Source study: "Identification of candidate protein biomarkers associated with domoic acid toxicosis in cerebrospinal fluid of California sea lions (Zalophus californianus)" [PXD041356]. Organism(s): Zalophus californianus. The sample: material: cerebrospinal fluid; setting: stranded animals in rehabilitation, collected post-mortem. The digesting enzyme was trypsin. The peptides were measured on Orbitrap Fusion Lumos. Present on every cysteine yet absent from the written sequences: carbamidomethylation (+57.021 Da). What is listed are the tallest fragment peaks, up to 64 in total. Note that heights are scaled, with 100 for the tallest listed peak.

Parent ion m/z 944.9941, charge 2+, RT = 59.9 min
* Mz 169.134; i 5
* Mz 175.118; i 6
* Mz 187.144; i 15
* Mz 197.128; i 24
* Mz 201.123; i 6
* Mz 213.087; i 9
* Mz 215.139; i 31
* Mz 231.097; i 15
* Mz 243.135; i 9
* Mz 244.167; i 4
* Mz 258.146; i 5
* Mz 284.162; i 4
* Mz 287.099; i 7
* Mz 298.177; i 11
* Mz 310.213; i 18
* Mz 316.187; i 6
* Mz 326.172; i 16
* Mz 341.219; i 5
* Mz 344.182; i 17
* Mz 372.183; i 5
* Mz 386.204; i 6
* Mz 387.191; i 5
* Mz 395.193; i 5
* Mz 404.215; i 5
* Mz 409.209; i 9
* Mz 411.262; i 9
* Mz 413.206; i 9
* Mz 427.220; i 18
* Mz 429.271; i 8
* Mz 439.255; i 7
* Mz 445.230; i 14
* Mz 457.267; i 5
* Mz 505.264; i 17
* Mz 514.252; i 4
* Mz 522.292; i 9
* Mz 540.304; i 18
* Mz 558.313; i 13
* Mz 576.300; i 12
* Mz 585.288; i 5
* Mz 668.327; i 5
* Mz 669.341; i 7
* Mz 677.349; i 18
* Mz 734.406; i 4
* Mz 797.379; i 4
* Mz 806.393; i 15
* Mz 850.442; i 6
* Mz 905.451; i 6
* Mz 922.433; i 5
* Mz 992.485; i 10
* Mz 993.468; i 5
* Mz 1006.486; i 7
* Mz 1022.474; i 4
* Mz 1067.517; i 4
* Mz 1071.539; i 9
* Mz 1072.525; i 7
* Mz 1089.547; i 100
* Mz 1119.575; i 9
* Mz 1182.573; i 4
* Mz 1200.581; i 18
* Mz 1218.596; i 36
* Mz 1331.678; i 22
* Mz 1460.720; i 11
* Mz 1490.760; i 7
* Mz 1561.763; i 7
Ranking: {"ITLTEIEPSVETATQEK": 0.99}
PTMs: none
Elemental formula: C81H137N19O32
Backbone bonds with an ion: 13 of 16
From protein: Reticulon (RTN1, A0A6P9FED9)
Location: 283-299
Precursor neutral mass: 1887.974 Da
Order not shown by the fragments: I1-T2, Q15-K17
Assigned peaks:
- 1089.55: y10
- 1218.60: y11
- 215.14: b2
- 197.13: b2-H2O
- 1331.68: y12
- 310.21: b3-H2O
- 427.22: internal IEPS
- 540.30: b5-H2O
- 1200.58: y11-H2O
- 677.35: y6
- 505.26: y4
- 344.18: internal LTE
- 326.17: internal LTE-H2O
- 231.10: internal TE
- 187.14: a2
- 806.39: y7
- 445.23: internal TLTE
- 558.31: b5
- 576.30: y5
- 298.18: internal TLT-H2O
- 1460.72: y13
- 992.49: y9
- 411.26: b4-H2O
- 1071.54: y10-H2O
- 413.21: internal EPSV
- 213.09: internal TE-H2O
- 243.14: internal EI
- 429.27: b4
- 1561.76: y14
- 1072.53: y10-NH3
- 905.45: y8
- 316.19: internal TLT
- 386.20: y3-H2O
- 457.27: internal LTEI
- 404.22: y3
- 387.19: y3-NH3
- 258.15: y2-H2O
- 585.29: internal PSVETA
- 284.16: internal PSV
- 514.25: internal PSVET